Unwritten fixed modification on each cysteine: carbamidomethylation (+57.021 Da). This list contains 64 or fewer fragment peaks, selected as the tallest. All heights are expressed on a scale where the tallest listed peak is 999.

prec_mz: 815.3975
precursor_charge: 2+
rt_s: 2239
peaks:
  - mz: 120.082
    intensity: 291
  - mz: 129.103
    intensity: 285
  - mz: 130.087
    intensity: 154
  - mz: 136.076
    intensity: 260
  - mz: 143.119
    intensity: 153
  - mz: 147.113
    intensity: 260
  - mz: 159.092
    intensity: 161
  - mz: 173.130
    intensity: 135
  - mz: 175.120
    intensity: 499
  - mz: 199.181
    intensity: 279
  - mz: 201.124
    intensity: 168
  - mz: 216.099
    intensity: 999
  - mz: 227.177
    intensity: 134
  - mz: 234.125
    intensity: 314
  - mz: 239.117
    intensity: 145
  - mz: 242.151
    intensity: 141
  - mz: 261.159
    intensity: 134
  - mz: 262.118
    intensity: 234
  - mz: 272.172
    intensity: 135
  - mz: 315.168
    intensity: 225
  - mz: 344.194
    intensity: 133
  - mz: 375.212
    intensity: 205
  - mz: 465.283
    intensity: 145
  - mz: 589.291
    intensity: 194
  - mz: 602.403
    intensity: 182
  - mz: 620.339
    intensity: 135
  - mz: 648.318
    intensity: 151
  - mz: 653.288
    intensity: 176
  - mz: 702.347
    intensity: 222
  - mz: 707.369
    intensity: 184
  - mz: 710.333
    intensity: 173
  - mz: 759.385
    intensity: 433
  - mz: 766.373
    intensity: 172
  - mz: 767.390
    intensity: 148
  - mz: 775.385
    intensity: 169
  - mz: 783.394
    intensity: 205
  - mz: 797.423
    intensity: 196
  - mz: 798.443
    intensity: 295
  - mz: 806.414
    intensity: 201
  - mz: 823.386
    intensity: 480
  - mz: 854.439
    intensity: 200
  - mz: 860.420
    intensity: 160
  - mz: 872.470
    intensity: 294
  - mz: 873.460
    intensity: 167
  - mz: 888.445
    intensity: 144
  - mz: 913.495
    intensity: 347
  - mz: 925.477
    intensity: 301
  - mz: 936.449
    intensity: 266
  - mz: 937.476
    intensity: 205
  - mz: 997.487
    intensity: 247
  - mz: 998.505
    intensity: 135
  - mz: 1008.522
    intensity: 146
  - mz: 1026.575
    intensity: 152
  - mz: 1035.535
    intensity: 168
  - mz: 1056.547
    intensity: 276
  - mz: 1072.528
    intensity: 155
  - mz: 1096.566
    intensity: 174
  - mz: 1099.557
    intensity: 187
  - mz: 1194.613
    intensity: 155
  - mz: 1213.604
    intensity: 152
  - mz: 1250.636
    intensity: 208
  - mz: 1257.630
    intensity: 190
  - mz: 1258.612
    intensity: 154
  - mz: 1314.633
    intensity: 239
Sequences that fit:
#1 AGSGVWM(ox)AFSSGTSIR (confident, 99%)
Mass error: +11.5 ppm
Backbone bonds with an ion: 6 of 15
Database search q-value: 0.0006
Protein's organism: Homo sapiens
Observed mass: 1628.780 Da
Residues whose order the peaks leave open: A1-S3, G4-M7, S11-I15
Peak labels: 120.082 = immonium F, 159.092 = immonium W, 175.120 = y(1), 216.099 = b(3), 620.339 = y(6), 707.369 = y(7), 783.394 = parent-CH4SO++, 854.439 = y(8), 925.477 = y(9)

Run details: Organism(s): Homo sapiens. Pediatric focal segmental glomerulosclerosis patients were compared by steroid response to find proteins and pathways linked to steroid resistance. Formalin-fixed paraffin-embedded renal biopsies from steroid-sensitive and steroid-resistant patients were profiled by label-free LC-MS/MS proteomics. The sample: material: kidney biopsy, formalin-fixed paraffin-embedded; clinical group: focal segmental glomerulosclerosis (children). The sample was digested using trypsin. Instrument used: Q Exactive HF. Fragmentation used: HCD.